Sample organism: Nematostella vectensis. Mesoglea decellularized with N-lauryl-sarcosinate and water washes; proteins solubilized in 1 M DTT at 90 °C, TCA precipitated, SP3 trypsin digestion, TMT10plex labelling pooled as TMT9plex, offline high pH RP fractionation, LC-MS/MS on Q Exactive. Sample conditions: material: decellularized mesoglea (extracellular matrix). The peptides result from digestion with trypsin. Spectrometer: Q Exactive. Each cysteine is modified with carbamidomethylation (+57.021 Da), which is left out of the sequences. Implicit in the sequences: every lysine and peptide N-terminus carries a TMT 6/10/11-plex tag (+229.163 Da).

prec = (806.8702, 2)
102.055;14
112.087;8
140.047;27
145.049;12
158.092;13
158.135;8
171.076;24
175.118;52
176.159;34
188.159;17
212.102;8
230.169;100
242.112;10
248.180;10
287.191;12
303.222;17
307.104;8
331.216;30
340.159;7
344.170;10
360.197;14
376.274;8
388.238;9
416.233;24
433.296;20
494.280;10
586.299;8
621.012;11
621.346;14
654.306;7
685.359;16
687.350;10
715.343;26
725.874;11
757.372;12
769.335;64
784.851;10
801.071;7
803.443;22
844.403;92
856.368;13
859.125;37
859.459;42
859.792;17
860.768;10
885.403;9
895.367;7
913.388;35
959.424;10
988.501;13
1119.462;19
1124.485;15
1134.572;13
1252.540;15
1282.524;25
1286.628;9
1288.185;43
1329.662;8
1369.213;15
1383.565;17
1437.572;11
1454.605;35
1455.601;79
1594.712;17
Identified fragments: Imm-R-17 (112.087), y(1)-17 (158.092), y(1) (175.118), cleaved tag (230.169), internal SGP (242.112), a(1) (303.222), b(1) (331.216), internal PNQ (340.159), y(2)-17 (344.170), b(2) (494.280), b(3) (654.306), y(6) (757.372), b(4) (769.335), y(7) (844.403), b(5) (856.368), b(6) (913.388), y(8) (959.424), y(9) (1119.462), b(8) (1124.485), b(9) (1252.540), y(10) (1282.524)
Rank 1: TYCDSGPNQWR
Estimated confidence: almost certain
Other possibilities: none close
Calculated monoisotopic mass: 1611.7303 Da; Explained intensity: 42%; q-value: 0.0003; Observed mass: 1611.726 Da; Order not shown by the fragments: P7-N8